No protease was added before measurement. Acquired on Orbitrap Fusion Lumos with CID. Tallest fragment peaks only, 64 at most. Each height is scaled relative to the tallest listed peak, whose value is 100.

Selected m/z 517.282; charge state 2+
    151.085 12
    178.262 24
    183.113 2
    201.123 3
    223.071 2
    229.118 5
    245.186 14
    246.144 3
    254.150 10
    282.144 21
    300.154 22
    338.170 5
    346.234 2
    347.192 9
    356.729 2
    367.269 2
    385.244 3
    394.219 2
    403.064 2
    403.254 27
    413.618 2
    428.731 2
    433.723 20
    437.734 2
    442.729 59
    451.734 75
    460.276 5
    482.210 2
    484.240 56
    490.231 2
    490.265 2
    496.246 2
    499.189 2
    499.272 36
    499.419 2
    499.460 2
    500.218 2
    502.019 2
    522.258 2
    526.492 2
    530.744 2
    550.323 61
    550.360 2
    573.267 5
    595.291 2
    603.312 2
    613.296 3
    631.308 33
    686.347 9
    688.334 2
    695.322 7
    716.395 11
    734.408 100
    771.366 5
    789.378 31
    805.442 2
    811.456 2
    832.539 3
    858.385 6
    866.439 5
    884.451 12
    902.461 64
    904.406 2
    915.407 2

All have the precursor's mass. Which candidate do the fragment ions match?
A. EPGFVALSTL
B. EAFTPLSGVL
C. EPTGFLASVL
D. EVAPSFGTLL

Option D. The counts of b and y ions that match are 1 for A, 1 for B, 1 for C and 13 for D.

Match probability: 99%
Assigned peaks:
ion	m/z
a2	201.12
b2	229.12
y2	245.19
b3-H2O	282.14
b3	300.15
y3	346.23
y4-H2O	385.24
y4	403.25
b5	484.24
internal PSFGT	490.23
y5	550.32
a6	603.31
b6-H2O	613.30
b6	631.31
b7	688.33
y7-H2O	716.40
y7	734.41
b8-H2O	771.37
b8	789.38
y8	805.44
b9-H2O	884.45
b9	902.46
Probable second peptide in the scan: ESAWVLTNI, 2+, precursor 516.77. Ions: y2 246.14, y3 347.19, y4 460.28, b5 573.27, b6 686.35